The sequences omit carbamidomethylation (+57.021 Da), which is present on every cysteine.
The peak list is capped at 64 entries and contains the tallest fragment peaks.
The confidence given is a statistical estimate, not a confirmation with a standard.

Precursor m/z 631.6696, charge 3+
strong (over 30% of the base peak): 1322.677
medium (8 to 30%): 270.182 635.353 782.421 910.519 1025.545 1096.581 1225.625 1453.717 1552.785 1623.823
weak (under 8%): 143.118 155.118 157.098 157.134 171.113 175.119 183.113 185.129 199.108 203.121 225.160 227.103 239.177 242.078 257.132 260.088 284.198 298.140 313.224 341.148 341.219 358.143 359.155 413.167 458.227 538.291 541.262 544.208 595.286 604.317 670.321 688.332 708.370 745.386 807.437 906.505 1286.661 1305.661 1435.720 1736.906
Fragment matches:
  143.118 internal AV-CO
  157.098 b2
  157.134 internal LA-CO
  171.113 internal AV
  175.119 y1
  185.129 internal LA
  199.108 internal PE-CO
  227.103 internal PE
  270.182 b3
  284.198 internal VLA
  298.140 internal PEA
  313.224 a4
  341.219 b4
  358.143 internal MPE
  413.167 internal PEAD
  541.262 internal PEADK
  604.317 y10-H2O 2+
  635.353 y5
  688.332 internal PEADKF
  782.421 y6
  910.519 y7
  1025.545 y8
  1096.581 y9
  1225.625 y10
  1305.661 y11-NH3
  1322.677 y11
  1435.720 y12-H2O
  1453.717 y12
  1552.785 y13
  1623.823 y14
  1736.906 y15
Putative peptide: GVLAVMPEADKFPYTVR
Probability correct: 99%
Chemical formula: C87H137N21O24S
Calculated monoisotopic mass: 1891.9866 Da
Error: +0.2 ppm
Intensity explained: 87%
Bonds covered: 12 of 16
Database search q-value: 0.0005
Organism: Enterobacter cloacae

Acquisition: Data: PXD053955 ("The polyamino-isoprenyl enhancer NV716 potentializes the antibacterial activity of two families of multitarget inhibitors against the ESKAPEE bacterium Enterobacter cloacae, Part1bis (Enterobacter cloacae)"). Sample species: Enterobacter cloacae. Sample details: strain: ATCC 23355; material: cell lysate; extract: streptavidin enrichment of click-labelled proteins. Enzyme used for proteolysis: trypsin. Instrument used: Q Exactive Plus. Fragment peaks have been charge-reduced to 1+ wherever their charge could be determined.